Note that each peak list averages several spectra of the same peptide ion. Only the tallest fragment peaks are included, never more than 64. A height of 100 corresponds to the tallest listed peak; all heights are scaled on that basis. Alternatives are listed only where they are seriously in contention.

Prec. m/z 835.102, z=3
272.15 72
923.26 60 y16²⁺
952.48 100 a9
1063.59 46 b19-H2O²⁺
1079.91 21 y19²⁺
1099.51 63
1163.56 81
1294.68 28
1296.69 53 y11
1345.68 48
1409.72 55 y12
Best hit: DMVEAISFSNLYAPEHLIINVK
Probability: 60%
Runners-up: another sequence or form - 40%

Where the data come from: Sample species: Zea mays. How were the ions fragmented? By HCD. Expect fragment mass errors of up to 0.5 m/z.